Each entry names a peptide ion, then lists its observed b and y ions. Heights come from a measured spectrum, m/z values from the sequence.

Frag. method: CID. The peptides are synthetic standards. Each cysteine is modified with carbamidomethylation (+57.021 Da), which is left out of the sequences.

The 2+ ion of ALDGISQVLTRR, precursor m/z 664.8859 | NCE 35
357.177	30	b4
430.259	10	y7 2+
515.312	999	y9 2+
545.352	10	y4
572.825	30	y10 2+
644.420	20	y5
859.511	10	y7
1154.653	40	b11

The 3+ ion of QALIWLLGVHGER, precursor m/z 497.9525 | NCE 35
175.119	62	y1
249.625	104	y4 2+
299.159	42	y5 2+
313.187	21	b3
327.670	166	y6 2+
361.183	104	y3
384.212	250	y7 2+
426.271	21	b4
440.754	375	y8 2+
498.242	83	y4
533.793	999	y9 2+
590.335	312	y10 2+
594.848	62	b11 2+
597.310	166	y5
646.877	437	y11 2+
654.332	187	y6
659.369	21	b12 2+
682.396	42	y12 2+
767.416	62	y7

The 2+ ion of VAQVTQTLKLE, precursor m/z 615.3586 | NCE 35
261.145	560	y2
299.171	184	b3
302.189	10	y5 2+
366.219	20	y6 2+
389.239	612	y3
398.240	184	b4
416.742	51	y7 2+
466.277	51	y8 2+
485.290	428	b9 2+
499.287	133	b5
502.324	275	y4
530.306	744	y9 2+
541.832	285	b10 2+
565.824	184	y10 2+
603.371	275	y5
627.346	112	b6
728.394	255	b7
731.430	255	y6
832.477	500	y7
841.478	999	b8
931.546	255	y8
969.573	754	b9
1059.604	61	y9
1082.657	326	b10
1130.642	31	y10

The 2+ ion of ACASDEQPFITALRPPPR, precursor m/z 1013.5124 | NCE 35
369.224	20	y3
466.277	280	y4
622.378	20	y5
632.880	100	y11 2+
634.214	20	b6
696.909	280	y12 2+
735.462	20	y6
761.430	999	y13 2+
762.272	40	b7
806.500	20	y7
818.944	30	y14 2+
862.460	40	y15 2+
897.979	80	y16 2+
907.547	50	y8
926.457	10	b17 2+
977.994	50	y17 2+
1020.631	10	y9
1119.478	20	b10
1167.700	10	y10
1220.525	10	b11
1264.752	70	y11
1404.646	20	b13
1560.748	320	b14
1851.906	20	b17

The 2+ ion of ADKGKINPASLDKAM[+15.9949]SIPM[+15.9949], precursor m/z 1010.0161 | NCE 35
500.283	11	b5
598.289	11	y11 2+
613.367	44	b6
727.410	110	b7
778.909	44	b15 2+
809.390	143	y7
824.462	33	b8
852.937	110	y16 2+
878.967	999	b17 2+
895.500	66	b9
916.984	461	y17 2+
927.493	99	b18 2+
974.498	44	y18 2+
982.532	44	b10
1095.616	44	b11
1124.533	22	y10
1210.643	110	b12
1292.622	77	y12
1338.738	33	b13
1406.665	55	y13
1409.775	11	b14
1519.750	22	y14
1556.810	22	b15
1756.926	230	b17

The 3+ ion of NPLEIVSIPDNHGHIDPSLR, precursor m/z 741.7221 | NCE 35
325.187	60	b3
454.230	220	b4
472.288	599	y4
516.273	20	y9 2+
567.314	210	b5
573.294	60	y10 2+
587.315	30	y5
630.808	40	y11 2+
665.344	10	b12 2+
666.382	210	b6
679.334	999	y12 2+
693.854	10	b13 2+
700.399	40	y6
753.414	40	b7
762.384	20	b14 2+
779.392	819	y14 2+
818.926	10	b15 2+
828.926	819	y15 2+
866.498	20	b8
876.439	280	b16 2+
885.468	649	y16 2+
894.479	30	y8
949.990	529	y17 2+
1006.532	100	y18 2+
1357.661	10	y12

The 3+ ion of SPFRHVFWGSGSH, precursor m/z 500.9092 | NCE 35
156.077	60	y1
185.092	20	b2
243.109	10	y2
300.130	40	y3
313.164	120	b5 2+
315.635	50	y6 2+
362.698	569	b6 2+
387.162	120	y4
389.169	110	y7 2+
436.232	999	b7 2+
438.704	80	y8 2+
444.184	460	y5
488.262	110	b4
507.233	80	y9 2+
529.272	450	b8 2+
557.783	180	b9 2+
585.284	50	y10 2+
601.299	60	b10 2+
625.320	350	b5
629.809	70	b11 2+
630.263	789	y6
658.818	180	y11 2+
673.325	190	b12 2+
707.344	50	y12 2+
724.389	220	b6
777.331	340	y7
871.457	100	b7
876.400	10	y8

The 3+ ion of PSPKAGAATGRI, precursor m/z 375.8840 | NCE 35
185.092	70	b2
223.640	10	y4 2+
340.690	40	b8 2+
345.224	30	y3
422.754	20	y9 2+
446.272	40	y4
471.280	999	y10 2+
514.796	30	y11 2+
517.309	10	y5
716.405	20	y8